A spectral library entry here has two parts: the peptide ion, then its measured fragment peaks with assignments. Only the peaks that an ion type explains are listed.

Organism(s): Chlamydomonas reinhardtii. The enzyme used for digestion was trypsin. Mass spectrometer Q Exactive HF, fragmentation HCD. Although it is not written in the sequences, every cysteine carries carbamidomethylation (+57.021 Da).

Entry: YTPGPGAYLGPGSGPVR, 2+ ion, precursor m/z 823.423
127.09 56 int. PG-CO
136.08 161 imm Y
155.08 265 int. PG
171.11 38 int. LG
175.12 173 y1
212.10 39 int. GPG
226.12 151 int. PGA
237.12 187 a2
252.13 43 int. PGP
265.12 78 b2
283.14 76 int. GPGA
309.15 107 int. PGPG
380.19 271 int. PGPGA
389.18 83 int. PGAY
428.26 78 y4
502.27 98 int. PGAYL
543.26 171 int. PGPGAY
614.33 325 y13++
642.83 114 y14++
669.37 323 y7
682.36 38 y15-H2O++
691.36 999 y15++
726.39 852 y8
839.47 437 y9
1002.54 372 y10
1073.57 104 y11
1130.60 130 y12
1227.65 147 y13
1284.68 147 y14
1381.73 145 y15
1382.74 150 y15 isotope
Estimated probability: 99%

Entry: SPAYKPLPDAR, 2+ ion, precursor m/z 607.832
136.08 139 imm Y
157.10 131 a2
175.12 227 y1
185.09 264 b2
238.12 179 b3-H2O
246.16 999 y2
256.13 655 b3
391.20 170 a4
419.19 115 b4
668.37 850 y6
796.47 157 y7
1030.57 79 y9
Estimated probability: 99%